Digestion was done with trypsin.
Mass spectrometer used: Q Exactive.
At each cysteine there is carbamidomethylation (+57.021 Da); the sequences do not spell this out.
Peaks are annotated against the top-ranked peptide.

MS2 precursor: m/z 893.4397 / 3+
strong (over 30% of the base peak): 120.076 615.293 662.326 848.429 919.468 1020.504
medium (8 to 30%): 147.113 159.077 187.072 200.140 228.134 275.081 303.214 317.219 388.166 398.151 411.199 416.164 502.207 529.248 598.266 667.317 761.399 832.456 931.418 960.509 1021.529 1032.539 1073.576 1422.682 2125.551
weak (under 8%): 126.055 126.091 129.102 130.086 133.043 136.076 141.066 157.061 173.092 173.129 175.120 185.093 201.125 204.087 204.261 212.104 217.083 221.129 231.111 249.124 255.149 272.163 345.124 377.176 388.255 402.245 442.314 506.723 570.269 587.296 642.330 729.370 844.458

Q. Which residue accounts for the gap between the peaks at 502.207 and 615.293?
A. Measured gap 113.086 versus residue mass 113.084: a match to leucine or isoleucine (L/I).

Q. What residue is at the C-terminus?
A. The residue is lysine (K).

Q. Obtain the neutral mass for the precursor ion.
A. In daltons, 2677.297, from (m/z − 1.00728) × 3.

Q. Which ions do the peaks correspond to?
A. 147.113 is y1 +K; 317.219 is y2 +K[+42.0106]; 388.255 is y3 +A; 662.326 is y5 +NC; 761.399 is y6 +V; 848.429 is y7 +S; 919.468 is y8 +A; 1020.504 is y9 +T; 1422.682 is y13; 228.134 is b2 +NL; 388.166 is b3 +C; 502.207 is b4 +N; 615.293 is b5 +I; 129.102 is y1-H2O; 130.086 is y1-NH3; 598.266 is b5-NH3; 200.140 is a2; 587.296 is a5; 141.066 is internal-SA-H2O; 159.077 is internal-SA; 173.092 is internal-TA; 173.129 is internal-LS-CO; 201.125 is internal-LS; 272.163 is internal-SAL; 275.081 is internal-CN; 345.124 is internal-PCS; 642.330 is internal-PCSALL; 126.091 is immonium K(ac)-NH3; 133.043 is immonium C(cam)

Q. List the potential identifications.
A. NLCNIPCSALLSSDITASVNCAK[+42.0106]K
ID confidence: 90%

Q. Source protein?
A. Lysozyme C (LYZ, P00698, Gallus gallus), residues 92 to 115.

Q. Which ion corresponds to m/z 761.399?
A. m/z 761.399 corresponds to y6, i.e. the last 6 residues (VNCAKK), charge 1+.

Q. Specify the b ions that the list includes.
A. b2, b3, b4 and b5.

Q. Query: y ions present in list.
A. y1, y2, y3, y5, y6, y7, y8, y9 and y13.